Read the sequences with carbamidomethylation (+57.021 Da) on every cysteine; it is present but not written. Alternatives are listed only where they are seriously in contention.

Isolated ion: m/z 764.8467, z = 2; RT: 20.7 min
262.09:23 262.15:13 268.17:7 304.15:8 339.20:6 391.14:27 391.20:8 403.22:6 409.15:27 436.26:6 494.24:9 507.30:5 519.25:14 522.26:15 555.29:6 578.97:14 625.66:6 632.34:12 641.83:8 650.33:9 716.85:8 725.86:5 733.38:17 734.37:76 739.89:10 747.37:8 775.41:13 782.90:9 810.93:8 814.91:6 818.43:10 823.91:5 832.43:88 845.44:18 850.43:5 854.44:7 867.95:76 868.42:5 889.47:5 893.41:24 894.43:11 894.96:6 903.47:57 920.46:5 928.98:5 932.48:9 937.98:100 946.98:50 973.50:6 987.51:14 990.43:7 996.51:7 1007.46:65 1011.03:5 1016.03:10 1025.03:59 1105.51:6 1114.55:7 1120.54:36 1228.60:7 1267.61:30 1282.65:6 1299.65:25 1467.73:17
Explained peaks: y2 +SR = 262.15, y3 +E = 391.20, y4 +Q = 519.25, y5 +L = 632.34, y6 +T = 733.38, y7 +C = 893.41, y8 +N = 1007.46, y9 +L = 1120.54, y10 +F = 1267.61, b2 +CT = 262.09, b3 +F = 409.15, y8-NH3 = 990.43, b3-H2O = 391.14
Rank 1: CTFLNCTLQESR
Reliability: confident
Mods: only the fixed ones
Molecular formula: C62H101N19O22S2
Theoretical neutral mass: 1527.6810 Da
Share of listed intensity explained: 26%
Cleavages seen: 9 of 11
Taxon: Myxococcus xanthus
Precursor neutral mass: 1527.679 Da
Residues whose order the peaks leave open: C1-T2, S11-R12

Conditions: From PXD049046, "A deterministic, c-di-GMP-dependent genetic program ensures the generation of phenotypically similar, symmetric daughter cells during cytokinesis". Source organism: Myxococcus xanthus. Experimental condition: material: cells; treatment: biotin 100 µM and cephalexin 35 µg/ml; time: 4 h; medium: 1% CTT liquid medium; extract: streptavidin enrichment of biotinylated proteins, on-bead tryptic digest. The sample was digested using trypsin. Spectra were acquired by HCD fragmentation; the instrument was Orbitrap Exploris 480.